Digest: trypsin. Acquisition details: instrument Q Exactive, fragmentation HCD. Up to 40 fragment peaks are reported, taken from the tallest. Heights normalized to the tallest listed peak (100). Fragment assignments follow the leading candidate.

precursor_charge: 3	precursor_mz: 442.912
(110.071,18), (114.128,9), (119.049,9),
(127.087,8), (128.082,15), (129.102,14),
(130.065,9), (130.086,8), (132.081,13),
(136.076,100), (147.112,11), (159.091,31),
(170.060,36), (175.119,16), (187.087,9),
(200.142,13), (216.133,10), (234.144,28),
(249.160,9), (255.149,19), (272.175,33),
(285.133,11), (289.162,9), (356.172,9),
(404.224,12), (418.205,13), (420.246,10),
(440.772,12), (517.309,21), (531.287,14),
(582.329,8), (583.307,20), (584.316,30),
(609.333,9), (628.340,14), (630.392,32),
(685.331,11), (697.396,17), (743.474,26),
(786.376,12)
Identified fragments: 175.119 [y1 +R], 404.224 [y3 +QT], 517.309 [y4 +I], 630.392 [y5 +I], 743.474 [y6 +L], 440.772 [y7^2 +H], 582.329 [y10^2 +GPE], 110.071 [immonium H], 136.076 [immonium Y]
Match: YGPEHLIIQTR
Match probability: 99%
Next best: none found
Mods: none; Chemical formula: C60H95N17O17; Matched intensity: 35%; Bonds covered: 7 of 10